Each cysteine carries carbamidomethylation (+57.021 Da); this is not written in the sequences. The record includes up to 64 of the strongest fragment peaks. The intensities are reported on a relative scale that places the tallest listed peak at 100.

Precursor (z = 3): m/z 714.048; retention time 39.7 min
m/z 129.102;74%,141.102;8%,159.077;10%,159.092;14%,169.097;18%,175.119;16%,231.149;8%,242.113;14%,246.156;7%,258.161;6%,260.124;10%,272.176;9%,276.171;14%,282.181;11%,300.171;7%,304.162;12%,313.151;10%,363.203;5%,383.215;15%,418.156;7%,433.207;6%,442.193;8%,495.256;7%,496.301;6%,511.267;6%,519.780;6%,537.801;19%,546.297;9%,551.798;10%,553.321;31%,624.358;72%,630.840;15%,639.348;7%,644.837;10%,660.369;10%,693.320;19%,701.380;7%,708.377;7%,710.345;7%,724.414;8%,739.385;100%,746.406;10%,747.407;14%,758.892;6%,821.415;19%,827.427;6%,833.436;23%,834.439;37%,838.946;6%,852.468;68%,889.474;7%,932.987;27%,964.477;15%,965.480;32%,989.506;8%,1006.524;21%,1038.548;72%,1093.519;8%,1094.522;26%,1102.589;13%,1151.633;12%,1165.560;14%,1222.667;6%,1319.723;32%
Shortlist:
1. KFSTGGDKPAIWLDAGIHAR (99%)
Mods: none; Elemental formula: C97H150N28O27; Theoretical neutral mass: 2139.1225 Da; Share of listed intensity explained: 66%; Bonds covered: 17 of 19; Protein: Carboxypeptidase A2 (CPA2, P48052); Protein positions: 162-181; Taxon: Homo sapiens; Measured neutral mass: 2139.122 Da
Ion assignments:
- int. PA-CO, 141.102
- int. TG, 159.077
- Imm-W, 159.092
- int. PA, 169.097
- y1, 175.119
- y2, 246.156
- b2-H2O, 258.161
- int. IW-CO, 272.176
- b2, 276.171
- int. PAI, 282.181
- int. IW, 300.171
- b3, 363.203
- y3, 383.215
- b10 2+, 495.256
- y4, 496.301
- y9-NH3 2+, 511.267
- y9 2+, 519.780
- b11 2+, 551.798
- y5, 553.321
- y6, 624.358
- b12 2+, 644.837
- y12 2+, 660.369
- b7, 693.320
- b13 2+, 701.380
- p-NH3 3+, 708.377
- y13 2+, 724.414
- y7, 739.385
- b14 2+, 758.892
- b8, 821.415
- y16 2+, 838.946
- y8, 852.468
- y17 2+, 889.474
- y18 2+, 932.987
- b10, 989.506
- y19 2+, 1006.524
- y9, 1038.548
- b11, 1102.589
- y10, 1151.633
- y11, 1222.667
- y12, 1319.723

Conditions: The sample was obtained from Homo sapiens. Fragmentation by HCD.